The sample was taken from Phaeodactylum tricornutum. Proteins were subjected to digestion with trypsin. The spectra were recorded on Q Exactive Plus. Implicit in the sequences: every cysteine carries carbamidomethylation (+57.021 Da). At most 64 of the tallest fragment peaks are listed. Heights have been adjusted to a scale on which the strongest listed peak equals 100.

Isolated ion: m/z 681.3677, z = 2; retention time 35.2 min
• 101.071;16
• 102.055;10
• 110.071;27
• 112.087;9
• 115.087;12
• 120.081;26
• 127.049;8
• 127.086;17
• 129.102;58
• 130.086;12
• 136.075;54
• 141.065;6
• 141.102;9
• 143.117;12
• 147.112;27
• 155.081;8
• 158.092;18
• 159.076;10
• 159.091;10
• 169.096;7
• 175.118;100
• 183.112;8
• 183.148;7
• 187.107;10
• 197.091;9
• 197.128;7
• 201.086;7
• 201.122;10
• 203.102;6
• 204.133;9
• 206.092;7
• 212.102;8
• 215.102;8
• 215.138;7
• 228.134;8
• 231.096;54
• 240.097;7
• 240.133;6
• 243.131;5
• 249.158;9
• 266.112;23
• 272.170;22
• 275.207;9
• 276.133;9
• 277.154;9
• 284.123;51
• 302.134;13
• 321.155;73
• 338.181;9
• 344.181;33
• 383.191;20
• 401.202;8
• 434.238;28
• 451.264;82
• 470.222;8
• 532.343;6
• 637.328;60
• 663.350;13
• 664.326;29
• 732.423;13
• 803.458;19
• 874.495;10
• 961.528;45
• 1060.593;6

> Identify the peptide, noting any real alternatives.
[+42.0106]-ATSVSAAAESAVKK
Confidence in the match: 99%

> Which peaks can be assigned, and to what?
129.102,y1-H2O
284.123,b3-H2O
961.528,y10
147.112,y1
383.191,b4-H2O
803.458,y8
302.134,b3
732.423,y7
130.086,y1-NH3
187.107,a2
874.495,y9
102.055,E immonium
275.207,y2
197.091,b2-H2O
215.102,b2
470.222,b5-H2O
401.202,b4
1060.593,y11
532.343,y5

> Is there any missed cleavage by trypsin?
The number of missed sites is 1: after K13.

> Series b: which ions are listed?
b2, b3 and b4.

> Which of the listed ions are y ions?
y1, y2, y5, y7, y8, y9, y10 and y11.